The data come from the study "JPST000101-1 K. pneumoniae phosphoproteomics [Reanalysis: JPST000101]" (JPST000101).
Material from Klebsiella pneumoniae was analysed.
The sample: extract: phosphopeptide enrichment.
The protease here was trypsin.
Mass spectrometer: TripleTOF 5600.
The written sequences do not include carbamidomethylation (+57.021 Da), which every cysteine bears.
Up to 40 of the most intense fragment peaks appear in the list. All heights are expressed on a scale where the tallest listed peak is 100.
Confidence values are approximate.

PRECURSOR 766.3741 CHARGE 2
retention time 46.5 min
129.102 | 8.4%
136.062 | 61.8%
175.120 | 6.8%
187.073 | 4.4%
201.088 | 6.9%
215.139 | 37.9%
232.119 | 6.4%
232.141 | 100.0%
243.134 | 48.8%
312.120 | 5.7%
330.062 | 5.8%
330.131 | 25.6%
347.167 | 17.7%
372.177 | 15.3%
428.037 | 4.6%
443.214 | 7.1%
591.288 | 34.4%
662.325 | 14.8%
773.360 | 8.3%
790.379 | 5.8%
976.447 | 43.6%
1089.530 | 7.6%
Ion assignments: y1 +R 175.120, y2 +G 232.141, y3 +N[Deamidated] 347.167, y5 +PF 591.288, y6 +A 662.325, y7 +Q 790.379, y9 +GE 976.447, y10 +L 1089.530, b2 +IE 243.134, b3 +E 372.177, b4 +A 443.214, y7-17 773.360, a2 215.139, int. GE 187.073, int. EA 201.088, int. EEA-18 312.120, int. EEA 330.131
Best hit: IEEALGEQAPFN[Deamidated]GR
Posterior probability: 0.99
Could also be: n/a
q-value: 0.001; Protein match: Enolase (eno, A6TD53); Protein positions: 412-425; Taxon: Klebsiella pneumoniae; Precursor neutral mass: 1530.734 Da; Order not shown by the fragments: I1-E2, G6-E7, P10-F11